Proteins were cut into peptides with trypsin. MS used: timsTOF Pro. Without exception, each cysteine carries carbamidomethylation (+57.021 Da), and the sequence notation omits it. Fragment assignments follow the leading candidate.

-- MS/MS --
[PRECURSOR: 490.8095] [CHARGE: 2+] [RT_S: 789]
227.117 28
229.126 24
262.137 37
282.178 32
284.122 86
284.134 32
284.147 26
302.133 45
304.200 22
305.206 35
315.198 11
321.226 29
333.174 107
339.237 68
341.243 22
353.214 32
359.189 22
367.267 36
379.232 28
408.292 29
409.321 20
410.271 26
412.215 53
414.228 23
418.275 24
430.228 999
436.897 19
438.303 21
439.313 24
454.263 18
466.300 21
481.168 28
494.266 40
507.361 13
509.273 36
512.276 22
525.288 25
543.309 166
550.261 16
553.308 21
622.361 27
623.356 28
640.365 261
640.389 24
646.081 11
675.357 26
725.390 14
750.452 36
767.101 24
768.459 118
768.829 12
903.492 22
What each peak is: 262.14 is y2+ | 333.17 is y3+ | 430.23 is y4+ | 543.31 is y5+ | 640.37 is y6+ | 768.46 is y7+ | 438.30 is b4+ | 412.22 is y4-H2O+ | 750.45 is y7-H2O+ | 282.18 is internal LPA | 284.12 is internal PAD | 339.24 is internal KPL | 379.23 is internal PLPA
Possible sequences:
#1 LVKPLPADK, 99%
Elemental formula: C46H81N11O12
Monoisotopic mass: 979.6066 Da
Precursor mass error: -2.2 ppm
Explained intensity: 68%
Cleavages seen: 6 of 8
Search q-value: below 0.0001
Precursor neutral mass: 979.604 Da